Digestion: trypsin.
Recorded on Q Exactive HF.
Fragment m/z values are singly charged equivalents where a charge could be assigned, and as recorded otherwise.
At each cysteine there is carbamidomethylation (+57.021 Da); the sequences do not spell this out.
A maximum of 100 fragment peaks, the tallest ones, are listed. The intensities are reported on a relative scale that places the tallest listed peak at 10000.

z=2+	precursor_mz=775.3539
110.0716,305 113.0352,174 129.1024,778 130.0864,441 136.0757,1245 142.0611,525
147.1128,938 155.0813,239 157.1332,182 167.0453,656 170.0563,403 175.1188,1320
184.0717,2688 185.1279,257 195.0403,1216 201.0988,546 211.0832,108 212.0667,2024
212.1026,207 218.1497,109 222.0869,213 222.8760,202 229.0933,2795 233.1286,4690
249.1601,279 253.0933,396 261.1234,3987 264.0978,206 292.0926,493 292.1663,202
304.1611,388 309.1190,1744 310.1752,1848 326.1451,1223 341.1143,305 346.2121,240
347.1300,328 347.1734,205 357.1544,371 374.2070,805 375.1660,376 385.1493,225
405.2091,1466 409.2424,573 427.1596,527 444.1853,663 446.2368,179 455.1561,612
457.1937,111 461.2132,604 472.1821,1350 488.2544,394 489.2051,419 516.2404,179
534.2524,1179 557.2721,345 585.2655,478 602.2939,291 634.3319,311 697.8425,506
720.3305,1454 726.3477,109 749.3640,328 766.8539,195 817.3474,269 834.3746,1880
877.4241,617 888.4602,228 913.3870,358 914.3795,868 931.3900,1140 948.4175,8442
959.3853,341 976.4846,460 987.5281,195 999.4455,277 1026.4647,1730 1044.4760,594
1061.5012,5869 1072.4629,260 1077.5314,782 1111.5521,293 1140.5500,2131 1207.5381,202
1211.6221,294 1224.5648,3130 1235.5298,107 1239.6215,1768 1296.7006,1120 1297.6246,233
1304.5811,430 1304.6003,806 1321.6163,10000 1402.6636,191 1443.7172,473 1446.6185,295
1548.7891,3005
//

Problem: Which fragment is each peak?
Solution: y1 (175.1188); y2 (304.1611); y3 (405.2091); y4 (534.2524); y5 (720.3305); y6 (834.3746); y7 (948.4175); y8 (1061.5012); y9 (1224.5648); y10 (1321.6163); b2 (229.0933); b3 (326.1451); b4 (489.2051); b5 (602.2939); y4-H2O (516.2404); y6-NH3 (817.3474); y7-NH3 (931.3900); y8-NH3 (1044.4760); y9-NH3 (1207.5381); y10-NH3 (1304.5811); b2-H2O (211.0832); b2-NH3 (212.0667); b3-NH3 (309.1190); b4-NH3 (472.1821); b5-NH3 (585.2655); a2 (201.0988); a4 (461.2132); internal-NP (212.1026); internal-PY-CO (233.1286); internal-PY (261.1234); internal-PYI (374.2070); internal-NPY (375.1660); Y immonium (136.0757)

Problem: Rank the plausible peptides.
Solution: NNPYINNWETER 0.99